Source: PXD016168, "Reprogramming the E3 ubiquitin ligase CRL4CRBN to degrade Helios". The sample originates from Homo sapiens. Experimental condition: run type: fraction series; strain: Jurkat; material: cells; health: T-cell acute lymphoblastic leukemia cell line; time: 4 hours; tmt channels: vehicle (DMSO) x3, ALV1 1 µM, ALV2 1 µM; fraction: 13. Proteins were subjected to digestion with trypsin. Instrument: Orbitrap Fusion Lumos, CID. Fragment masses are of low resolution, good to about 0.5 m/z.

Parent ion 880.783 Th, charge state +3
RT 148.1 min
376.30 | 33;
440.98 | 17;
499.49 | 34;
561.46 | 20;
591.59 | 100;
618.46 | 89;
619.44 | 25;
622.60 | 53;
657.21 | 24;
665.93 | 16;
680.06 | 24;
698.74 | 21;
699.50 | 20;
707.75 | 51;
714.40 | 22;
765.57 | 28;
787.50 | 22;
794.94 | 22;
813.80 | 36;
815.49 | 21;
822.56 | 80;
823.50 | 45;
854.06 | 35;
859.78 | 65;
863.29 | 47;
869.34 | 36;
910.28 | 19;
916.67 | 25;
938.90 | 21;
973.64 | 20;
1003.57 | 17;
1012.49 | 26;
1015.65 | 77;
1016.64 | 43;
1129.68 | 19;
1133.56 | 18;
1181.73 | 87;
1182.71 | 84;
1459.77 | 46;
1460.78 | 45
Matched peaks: y1 = 376.30, y3 = 561.46, y4 = 618.46, y5 = 765.57, y6 = 822.56, y9 = 1181.73, y9²⁺ = 591.59, y13²⁺ = 813.80, y14²⁺ = 863.29, b6 = 714.40, b7 = 815.49, b8 = 916.67, b9 = 1015.65, b10 = 1129.68, b11²⁺ = 622.60, b12²⁺ = 665.93, b13 = 1459.77, b16²⁺ = 910.28, b17²⁺ = 938.90, b12-H2O²⁺ = 657.21, a7 = 787.50, y4 iso1 = 619.44, y6 iso1 = 823.50, b9 iso1 = 1016.64, b13 iso1 = 1460.78
Leading candidate: (+229.16)-IGGDAATTVNNST(+27.99)PDFGFGGQK(+229.16)
Est. probability: 45%
Alternatives: (+229.16)-IGGDAATTVNNS(+27.99)TPDFGFGGQK(+229.16) [45%]